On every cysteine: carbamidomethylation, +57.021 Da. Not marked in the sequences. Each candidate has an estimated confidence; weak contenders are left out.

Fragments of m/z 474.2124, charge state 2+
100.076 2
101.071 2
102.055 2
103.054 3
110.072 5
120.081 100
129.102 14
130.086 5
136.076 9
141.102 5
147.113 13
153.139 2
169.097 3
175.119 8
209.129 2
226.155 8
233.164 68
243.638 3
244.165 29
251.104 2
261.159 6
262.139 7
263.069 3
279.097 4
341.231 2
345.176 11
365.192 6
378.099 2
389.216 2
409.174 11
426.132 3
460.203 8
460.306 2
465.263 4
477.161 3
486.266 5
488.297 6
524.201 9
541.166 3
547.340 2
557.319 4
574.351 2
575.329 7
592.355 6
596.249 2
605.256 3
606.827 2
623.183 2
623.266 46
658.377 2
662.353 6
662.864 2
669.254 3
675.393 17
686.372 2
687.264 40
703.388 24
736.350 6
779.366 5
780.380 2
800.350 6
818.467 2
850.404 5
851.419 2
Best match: FIYDM(ox)DK, confident
Mods: oxidation on M5 | Formula: C43H62N8O14S | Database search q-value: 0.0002 | Order not fixed by the main ion series: none
What each peak is: 120.08 -> imm F | 129.10 -> y1-H2O | 130.09 -> y1-NH3 | 136.08 -> imm Y | 147.11 -> y1 | 233.16 -> a2 | 251.10 -> int. YD-CO | 261.16 -> b2 | 262.14 -> y2 | 263.07 -> int. DM(ox) | 279.10 -> int. YD | 345.18 -> y3-CH4SO | 378.10 -> int. DM(ox)D | 409.17 -> y3 | 426.13 -> int. YDM(ox) | 460.20 -> y4-CH4SO | 524.20 -> y4 | 623.27 -> y5-CH4SO | 669.25 -> y5-H2O | 687.26 -> y5 | 736.35 -> y6-CH4SO | 800.35 -> y6

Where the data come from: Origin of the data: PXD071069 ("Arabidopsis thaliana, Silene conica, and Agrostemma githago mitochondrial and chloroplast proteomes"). The study asks how loss of mitochondrial tRNA and ribosomal protein genes has reshaped the mitochondrial translation machinery, by comparing proteomes of purified mitochondria, purified chloroplasts and total leaf tissue across flowering plants with different mitochondrial gene content. Two biological replicates were taken per species and sample type. This subset holds the Arabidopsis thaliana purified chloroplast replicates. Recorded for this sample: organism: Arabidopsis thaliana; strain: Col-0; material: purified chloroplasts from rosette leaves; time: about 9 weeks after sowing; medium: potting mix, short day (10 h light); extract: PreOmics iST lysis, S-trap tryptic digest. Protease: trypsin. Instrument: Q Exactive HF (fragmentation by HCD).